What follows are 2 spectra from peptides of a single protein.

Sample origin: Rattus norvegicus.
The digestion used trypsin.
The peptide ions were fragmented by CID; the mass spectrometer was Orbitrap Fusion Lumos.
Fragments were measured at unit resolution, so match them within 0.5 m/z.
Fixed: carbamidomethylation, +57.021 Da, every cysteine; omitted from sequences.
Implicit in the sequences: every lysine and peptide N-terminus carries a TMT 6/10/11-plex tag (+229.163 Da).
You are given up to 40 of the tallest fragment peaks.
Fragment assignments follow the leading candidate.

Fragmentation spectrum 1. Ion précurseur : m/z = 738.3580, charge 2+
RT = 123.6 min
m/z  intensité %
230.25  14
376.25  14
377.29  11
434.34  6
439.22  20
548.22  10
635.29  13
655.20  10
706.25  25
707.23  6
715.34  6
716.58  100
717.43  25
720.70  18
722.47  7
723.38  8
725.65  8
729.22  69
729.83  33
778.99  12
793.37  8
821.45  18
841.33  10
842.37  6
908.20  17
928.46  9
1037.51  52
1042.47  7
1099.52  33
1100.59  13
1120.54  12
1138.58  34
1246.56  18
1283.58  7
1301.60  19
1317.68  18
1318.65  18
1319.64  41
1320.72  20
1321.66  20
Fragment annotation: 439.22 (y3 +TYR), 655.20 (y5 +SE), 841.33 (y6 +W), 928.46 (y7 +S), 1042.47 (y8 +N), 1099.52 (y9 +G), 377.29 (b1 +F), 434.34 (b2 +G), 548.22 (b3 +N), 635.29 (b4 +S), 821.45 (b5 +W), 1037.51 (b7 +SE), 1138.58 (b8 +T), 1301.60 (b9 +Y), 1120.54 (b8-18), 1283.58 (b9-18), 793.37 (a5), 729.22 (prec-18^2+), 842.37 (y6 isotope), 1100.59 (y9 isotope)
Top hit: FGNSWSETYR, 99%

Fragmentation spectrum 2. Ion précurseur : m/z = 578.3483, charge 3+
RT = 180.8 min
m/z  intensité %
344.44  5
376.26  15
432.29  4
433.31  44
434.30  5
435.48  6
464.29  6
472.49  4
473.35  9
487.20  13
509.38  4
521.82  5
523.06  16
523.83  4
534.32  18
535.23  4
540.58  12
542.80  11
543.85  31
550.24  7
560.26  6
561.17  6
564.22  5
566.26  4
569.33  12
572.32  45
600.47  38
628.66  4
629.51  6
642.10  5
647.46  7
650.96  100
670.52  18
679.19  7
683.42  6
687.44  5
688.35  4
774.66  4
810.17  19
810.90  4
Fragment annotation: 376.26 (y1 +K), 433.31 (y2 +G), 534.32 (y3 +T), 647.46 (y4 +L), 473.35 (y8^2+), 464.29 (b2 +AY), 487.20 (b8^2+), 543.85 (b9^2+ +L), 600.47 (b10^2+ +L), 650.96 (b11^2+ +T), 629.51 (y4-18), 670.52 (b12-18^2+), 550.24 (a3), 572.32 (prec-18^3+), 434.30 (y2 isotope), 535.23 (y3 isotope)
Top hit: AYNPLAGGLLTGK, 99%

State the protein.
Aflatoxin B1 aldehyde reductase member 2 (Akr7a2, Q8CG45).

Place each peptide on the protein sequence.
AYNPLAGGLLTGK (232-244), FGNSWSETYR (260-269).

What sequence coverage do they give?
The coverage comes to 23 of 367 residues, or 6%.